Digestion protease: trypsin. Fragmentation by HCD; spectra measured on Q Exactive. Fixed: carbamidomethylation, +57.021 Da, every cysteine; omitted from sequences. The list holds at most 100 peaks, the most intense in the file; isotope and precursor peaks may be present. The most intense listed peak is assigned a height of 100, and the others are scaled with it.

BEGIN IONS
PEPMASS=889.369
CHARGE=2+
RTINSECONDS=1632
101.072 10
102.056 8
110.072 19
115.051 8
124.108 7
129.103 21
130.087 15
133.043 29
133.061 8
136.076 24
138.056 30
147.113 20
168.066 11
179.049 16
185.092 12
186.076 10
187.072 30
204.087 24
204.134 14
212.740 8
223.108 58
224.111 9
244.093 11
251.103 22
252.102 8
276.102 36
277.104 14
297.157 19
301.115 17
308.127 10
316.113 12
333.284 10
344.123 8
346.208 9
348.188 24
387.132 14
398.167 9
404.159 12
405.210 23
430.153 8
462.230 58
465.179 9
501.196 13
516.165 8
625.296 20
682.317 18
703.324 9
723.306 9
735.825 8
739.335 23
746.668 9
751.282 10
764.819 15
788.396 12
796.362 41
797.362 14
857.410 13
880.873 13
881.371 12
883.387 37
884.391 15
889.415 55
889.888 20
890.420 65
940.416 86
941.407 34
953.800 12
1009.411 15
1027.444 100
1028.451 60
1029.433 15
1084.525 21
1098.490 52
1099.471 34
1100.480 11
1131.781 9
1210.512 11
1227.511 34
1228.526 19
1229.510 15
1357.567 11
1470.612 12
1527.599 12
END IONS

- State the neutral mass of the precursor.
  The value is 1776.723 Da, the product of (m/z − 1.00728) and 2.

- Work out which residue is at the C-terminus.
  K = lysine.

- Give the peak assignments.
  y1 +K (147.113), y2 +G (204.134), y4 +GS (348.188), y5 +G (405.210), y6 +G (462.230), y7 +Y (625.296), y8 +G (682.317), y9 +G (739.335), y10 +G (796.362), y11 +S (883.387), y12 +G (940.416), y13 +S (1027.444), y14 +A (1098.490), y15 +E (1227.511), y18 +GGE (1470.612), b2 +SY (251.103), b3 +G (308.127), b8 (751.282), y1-H2O (129.103), y1-NH3 (130.087), y15-NH3 (1210.512), b5-H2O (404.159), a2 (223.108), internal GG (115.051), internal GE (187.072), internal GGE (244.093), internal GGGE (301.115), internal GEE (316.113), E immonium (102.056), Y immonium (136.076), a2 13C (224.111), y10 13C (797.362), y11 13C (884.391), y13 13C (1028.451)

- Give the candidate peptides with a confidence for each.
  SYGGGEEASGSGGGYGGGSGK 99%

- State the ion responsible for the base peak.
  You are looking at y13 at m/z 1027.444, which corresponds to the last 13 residues (SGSGGGYGGGSGK), charge 1+.

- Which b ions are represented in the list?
  b2, b3 and b8.

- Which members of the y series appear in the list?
  y1, y2, y4, y5, y6, y7, y8, y9, y10, y11, y12, y13, y14, y15 and y18.

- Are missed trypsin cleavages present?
  No.